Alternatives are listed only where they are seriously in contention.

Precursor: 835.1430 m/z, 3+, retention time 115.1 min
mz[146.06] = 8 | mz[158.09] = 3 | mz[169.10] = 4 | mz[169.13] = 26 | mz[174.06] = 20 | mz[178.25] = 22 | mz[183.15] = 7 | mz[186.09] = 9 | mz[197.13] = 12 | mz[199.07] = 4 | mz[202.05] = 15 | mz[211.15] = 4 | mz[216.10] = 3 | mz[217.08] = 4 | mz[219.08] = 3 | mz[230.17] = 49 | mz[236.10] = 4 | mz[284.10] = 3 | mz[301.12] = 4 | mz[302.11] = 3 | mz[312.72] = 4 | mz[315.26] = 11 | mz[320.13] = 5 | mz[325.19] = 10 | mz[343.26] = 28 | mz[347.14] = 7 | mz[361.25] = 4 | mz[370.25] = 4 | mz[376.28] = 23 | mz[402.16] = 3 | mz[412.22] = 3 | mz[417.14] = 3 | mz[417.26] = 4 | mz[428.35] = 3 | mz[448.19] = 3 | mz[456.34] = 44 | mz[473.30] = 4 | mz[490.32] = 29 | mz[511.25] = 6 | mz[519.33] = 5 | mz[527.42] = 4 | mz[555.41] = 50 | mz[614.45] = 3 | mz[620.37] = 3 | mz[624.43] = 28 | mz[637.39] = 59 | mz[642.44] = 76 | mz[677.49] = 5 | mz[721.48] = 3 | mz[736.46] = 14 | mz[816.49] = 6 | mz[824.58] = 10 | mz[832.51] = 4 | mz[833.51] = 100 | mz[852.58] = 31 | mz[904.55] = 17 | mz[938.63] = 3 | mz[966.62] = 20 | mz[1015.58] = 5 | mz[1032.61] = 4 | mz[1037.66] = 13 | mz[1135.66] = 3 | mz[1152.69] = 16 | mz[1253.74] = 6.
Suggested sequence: [TMT6plex]-IIVSPINADTW[Dioxidation]QAPVFNK[TMT6plex]
Match confidence: highly likely
Formula: C110[13C]8H185N25[15N]2O32
Theoretical neutral mass: 2502.3888 Da
Precursor mass error: +7.3 ppm
Intensity explained: 88%
Cleavages seen: 16 of 17
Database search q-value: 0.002
From protein: Uracil-xanthine permease (Dhaf_3856, B8FS84)
Protein positions: 209-226
Species: Desulfitobacterium hafniense
Observed mass: 2502.407 Da
Residues whose order the peaks leave open: P5-I6
Peak labels: 376.28 [y1]; 490.32 [y2]; 637.39 [y3]; 736.46 [y4]; 833.51 [y5]; 417.26 [y5^2]; 904.55 [y6]; 1032.61 [y7]; 343.26 [b1]; 456.34 [b2]; 555.41 [b3]; 642.44 [b4]; 852.58 [b6]; 966.62 [b7]; 1037.66 [b8]; 1152.69 [b9]; 1253.74 [b10]; 473.30 [y2-NH3]; 620.37 [y3-NH3]; 816.49 [y5-NH3]; 1015.58 [y7-NH3]; 624.43 [b4-H2O]; 721.48 [b5-H2O]; 1135.66 [b9-NH3]; 315.26 [a1]; 428.35 [a2]; 527.42 [a3]; 614.45 [a4]; 824.58 [a6]; 938.63 [a7]; 158.09 [NA-CO internal]; 169.10 [AP internal]; 169.13 [PV-CO internal]; 183.15 [PI-CO internal]; 186.09 [NA internal]; 197.13 [PV internal]; 199.07 [DT-H2O internal]; 211.15 [PI internal]; 217.08 [DT internal]; 301.12 [NAD internal]; 302.11 [TW[Dioxidation]-H2O internal]; 320.13 [TW[Dioxidation] internal]; 325.19 [PIN internal]; 347.14 [W[Dioxidation]Q internal]; 402.16 [NADT internal]; 412.22 [SPIN internal]; 448.19 [TW[Dioxidation]Q internal]; 511.25 [PINAD internal]; 230.17 [whole tag]

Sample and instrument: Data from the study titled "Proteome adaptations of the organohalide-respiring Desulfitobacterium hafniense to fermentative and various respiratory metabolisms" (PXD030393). Taxonomy: Desulfitobacterium hafniense DCB-2. Sample details: strain: DCB-2; material: cells; extract: OFF-Gel peptide fraction; fraction: 07. Digestion protease: trypsin. These are HCD spectra acquired on Orbitrap Fusion Lumos.